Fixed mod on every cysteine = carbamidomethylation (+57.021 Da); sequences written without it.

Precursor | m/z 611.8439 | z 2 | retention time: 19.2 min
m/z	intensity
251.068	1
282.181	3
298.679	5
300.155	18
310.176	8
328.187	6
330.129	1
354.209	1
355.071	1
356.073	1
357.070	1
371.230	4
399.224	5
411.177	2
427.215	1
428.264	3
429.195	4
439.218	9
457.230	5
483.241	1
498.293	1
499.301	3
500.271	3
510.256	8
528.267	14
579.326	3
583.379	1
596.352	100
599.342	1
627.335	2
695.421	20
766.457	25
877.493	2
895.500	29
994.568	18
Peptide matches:
1) EVVEAVPAGPVR | 0.99
Calculated mass: 1221.6717 Da; Precursor error: +1.2 ppm; Bonds covered: 7 of 11; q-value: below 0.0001; Organism: Myxococcus xanthus; Precursor neutral mass: 1221.673 Da; Residues whose order the peaks leave open: E1-V2, G9-R12
Annotated peaks:
298.679 y6++
300.155 internal-VEA
310.176 b3-H2O+
328.187 b3+
399.224 internal-VVEA
428.264 y4+
439.218 b4-H2O+
457.230 b4+
499.301 y5+
500.271 a5+
510.256 b5-H2O+
528.267 b5+
579.326 y6-NH3+
596.352 y6+
599.342 a6+
627.335 b6+
695.421 y7+
766.457 y8+
877.493 y9-H2O+
895.500 y9+
994.568 y10+

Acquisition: Sample species: Myxococcus xanthus DK 1622. Experimental condition: strain: DK1622 background; material: cells. For digestion, trypsin was used. Instrument used: Orbitrap Exploris 480. Fragmentation used: HCD.